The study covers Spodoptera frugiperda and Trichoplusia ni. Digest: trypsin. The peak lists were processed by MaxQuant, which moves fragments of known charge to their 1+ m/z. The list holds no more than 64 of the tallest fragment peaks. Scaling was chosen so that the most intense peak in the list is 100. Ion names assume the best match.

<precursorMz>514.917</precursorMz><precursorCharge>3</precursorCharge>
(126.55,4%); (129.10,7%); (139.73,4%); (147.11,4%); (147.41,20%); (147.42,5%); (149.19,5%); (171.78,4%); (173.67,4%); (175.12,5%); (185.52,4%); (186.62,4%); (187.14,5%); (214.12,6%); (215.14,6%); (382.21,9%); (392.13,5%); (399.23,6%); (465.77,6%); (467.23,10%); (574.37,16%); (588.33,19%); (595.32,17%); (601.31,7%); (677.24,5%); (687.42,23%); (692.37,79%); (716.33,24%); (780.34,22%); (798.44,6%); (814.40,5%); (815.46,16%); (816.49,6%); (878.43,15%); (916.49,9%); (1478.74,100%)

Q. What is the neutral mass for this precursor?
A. A neutral mass of 1541.729 Da follows from (m/z − 1.00728) × 3.

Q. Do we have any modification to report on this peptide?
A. Yes, as follows: oxidation on M4.

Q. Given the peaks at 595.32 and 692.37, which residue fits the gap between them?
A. That is a gap of 97.05, so it matches proline (P) (residue mass 97.05).

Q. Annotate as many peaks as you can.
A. {"y1 +R": 175.12, "y3 +YE": 467.23, "y4 +K": 595.32, "y5 +P": 692.37, "y6^2 +A": 382.21, "y7 +D": 878.43, "b6": 780.34, "b5-64": 601.31}

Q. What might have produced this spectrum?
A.
- RFVM[Oxidation]DDAPKYER [firm, 99%]

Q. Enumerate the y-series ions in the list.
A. y1, y3, y4, y5, y6 and y7.

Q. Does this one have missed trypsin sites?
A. 2, on the C-terminal side of R1 and K9.

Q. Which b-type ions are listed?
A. b6.

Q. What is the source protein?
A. Selenoprotein M (LOC113504487, A0A7E5WPJ3, Trichoplusia ni), residues 44 to 55.